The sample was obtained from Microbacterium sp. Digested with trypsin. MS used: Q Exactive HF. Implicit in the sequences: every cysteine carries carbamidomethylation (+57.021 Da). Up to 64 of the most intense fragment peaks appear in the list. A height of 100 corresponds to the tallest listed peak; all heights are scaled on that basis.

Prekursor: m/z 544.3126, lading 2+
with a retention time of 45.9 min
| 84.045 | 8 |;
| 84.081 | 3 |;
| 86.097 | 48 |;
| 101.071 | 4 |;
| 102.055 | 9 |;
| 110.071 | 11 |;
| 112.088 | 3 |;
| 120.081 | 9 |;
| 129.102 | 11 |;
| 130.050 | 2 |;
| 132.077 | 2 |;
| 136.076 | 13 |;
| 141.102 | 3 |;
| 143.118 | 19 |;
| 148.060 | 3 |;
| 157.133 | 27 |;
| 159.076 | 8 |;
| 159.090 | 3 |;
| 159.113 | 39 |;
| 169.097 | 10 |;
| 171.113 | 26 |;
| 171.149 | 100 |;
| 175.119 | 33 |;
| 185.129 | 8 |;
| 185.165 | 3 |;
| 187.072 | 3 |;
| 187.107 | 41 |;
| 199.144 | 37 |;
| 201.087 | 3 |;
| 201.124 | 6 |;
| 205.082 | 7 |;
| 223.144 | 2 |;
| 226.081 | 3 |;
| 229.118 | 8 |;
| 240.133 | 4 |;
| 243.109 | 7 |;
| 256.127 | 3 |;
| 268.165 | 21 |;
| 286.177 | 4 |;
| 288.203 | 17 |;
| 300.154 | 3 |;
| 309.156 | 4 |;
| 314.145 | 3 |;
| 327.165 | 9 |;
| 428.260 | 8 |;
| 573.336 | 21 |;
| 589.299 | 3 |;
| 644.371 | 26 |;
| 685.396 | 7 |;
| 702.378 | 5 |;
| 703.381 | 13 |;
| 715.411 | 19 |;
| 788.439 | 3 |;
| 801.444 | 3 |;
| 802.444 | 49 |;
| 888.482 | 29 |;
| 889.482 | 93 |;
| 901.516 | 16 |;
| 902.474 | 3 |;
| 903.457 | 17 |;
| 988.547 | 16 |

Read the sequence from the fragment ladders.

The precursor sits at m/z 544.3126 with charge 2+, so the neutral mass is 1086.611 Da.

The y ladder begins at 19.018 (water plus a proton) and is read from the C-terminus:
y1 175.119: +156.101 = R
y2 288.203: +113.084 = L/I
y? 573.336: +285.133 = a gap that may be E + R, or V + W (this step gives no order)
y? 644.371: +71.035 = A
y? 715.411: +71.040 = A
y? 802.444: +87.033 = S
y? 901.516: +99.072 = V
y? 988.547: +87.031 = S
From: last y ion; to: whole peptide (MH+); difference: 99.07 = V

The b-ion series, read from the N-terminus, with a start of 1.007 (one proton):
b2 187.107: +186.100 = a gap that may be S + V (this step gives no order)
b3 286.177: +99.070 = V

Combined: VSVSAA[285.133]LR. These steps give only the mass of each gap. Read L as L or I.

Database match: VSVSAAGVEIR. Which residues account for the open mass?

GVE weighs 285.132, for the gap of 285.133.
The whole peptide comes to 1086.603 Da, against 1086.611 measured.

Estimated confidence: 0.90
Peaks accounted for: [(175.119, "y_1"), (288.203, "y_2"), (573.336, "y_5"), (644.371, "y_6"), (715.411, "y_7"), (802.444, "y_8"), (901.516, "y_9"), (988.547, "y_10"), (187.107, "b_2"), (286.177, "b_3"), (169.097, "b_2-H2O"), (268.165, "b_3-H2O"), (159.113, "a_2"), (84.045, "imm. E-H2O"), (86.097, "imm. L/I"), (102.055, "imm. E"), (112.088, "imm. R-NH3")]
Likely also present: VVSVLRVEGE, charge 2, m/z 543.81; its peaks: y_1 148.060, b_2 199.144, y_2 205.082, y_5 589.299, y_6 702.378, y_7 801.444, y_8 888.482